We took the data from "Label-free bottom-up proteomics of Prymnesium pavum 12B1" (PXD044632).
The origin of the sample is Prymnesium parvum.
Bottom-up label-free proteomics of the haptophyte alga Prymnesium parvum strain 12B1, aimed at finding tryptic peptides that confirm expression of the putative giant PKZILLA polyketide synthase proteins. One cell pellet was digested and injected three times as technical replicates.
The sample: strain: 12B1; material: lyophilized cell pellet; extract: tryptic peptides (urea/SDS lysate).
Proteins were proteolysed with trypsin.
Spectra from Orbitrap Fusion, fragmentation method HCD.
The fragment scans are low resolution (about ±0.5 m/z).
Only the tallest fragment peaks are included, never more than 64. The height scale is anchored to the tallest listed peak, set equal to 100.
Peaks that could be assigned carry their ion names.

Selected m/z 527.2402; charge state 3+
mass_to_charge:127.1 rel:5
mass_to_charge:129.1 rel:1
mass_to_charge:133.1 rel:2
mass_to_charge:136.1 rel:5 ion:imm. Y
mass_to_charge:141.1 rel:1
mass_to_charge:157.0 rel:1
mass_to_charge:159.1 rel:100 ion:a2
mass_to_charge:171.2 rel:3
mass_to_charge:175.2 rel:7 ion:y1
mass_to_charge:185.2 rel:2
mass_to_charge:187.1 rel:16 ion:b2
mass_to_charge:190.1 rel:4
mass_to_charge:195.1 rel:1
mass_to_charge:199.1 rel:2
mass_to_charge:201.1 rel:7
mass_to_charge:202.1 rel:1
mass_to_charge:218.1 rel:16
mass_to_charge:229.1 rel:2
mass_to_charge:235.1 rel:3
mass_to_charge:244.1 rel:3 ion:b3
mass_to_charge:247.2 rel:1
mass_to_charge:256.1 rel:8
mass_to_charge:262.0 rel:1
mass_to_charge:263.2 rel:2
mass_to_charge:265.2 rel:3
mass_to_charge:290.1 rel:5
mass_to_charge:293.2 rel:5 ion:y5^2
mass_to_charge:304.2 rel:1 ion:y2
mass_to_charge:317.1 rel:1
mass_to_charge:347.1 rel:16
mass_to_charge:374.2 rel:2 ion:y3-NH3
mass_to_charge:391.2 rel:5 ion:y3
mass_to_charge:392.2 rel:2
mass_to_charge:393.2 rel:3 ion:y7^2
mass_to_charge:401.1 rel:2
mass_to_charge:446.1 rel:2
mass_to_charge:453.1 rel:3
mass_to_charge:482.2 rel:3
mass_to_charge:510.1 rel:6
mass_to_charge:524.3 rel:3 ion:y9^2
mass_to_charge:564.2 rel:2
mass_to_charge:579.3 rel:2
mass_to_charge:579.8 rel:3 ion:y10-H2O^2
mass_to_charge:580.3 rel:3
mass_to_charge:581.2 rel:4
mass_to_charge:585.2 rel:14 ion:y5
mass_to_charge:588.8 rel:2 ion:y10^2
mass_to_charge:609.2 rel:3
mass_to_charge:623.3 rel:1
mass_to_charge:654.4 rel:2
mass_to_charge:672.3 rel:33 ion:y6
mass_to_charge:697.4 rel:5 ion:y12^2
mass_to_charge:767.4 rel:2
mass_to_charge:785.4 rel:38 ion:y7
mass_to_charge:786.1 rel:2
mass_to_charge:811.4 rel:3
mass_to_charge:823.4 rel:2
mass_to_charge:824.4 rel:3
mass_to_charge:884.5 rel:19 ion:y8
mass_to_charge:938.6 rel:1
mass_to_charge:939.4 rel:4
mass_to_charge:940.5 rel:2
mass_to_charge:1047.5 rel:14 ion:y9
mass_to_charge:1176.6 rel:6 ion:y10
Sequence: SVGC[Carbamidomethyl]EYVLSGHSER
How sure: 0.99
PTMs: carbamidomethylation on C4
Elemental formula: C65H102N20O24S
Bond coverage: 11 of 13
Organism: Prymnesium parvum
Order taken from the database: S1-V2, G10-H11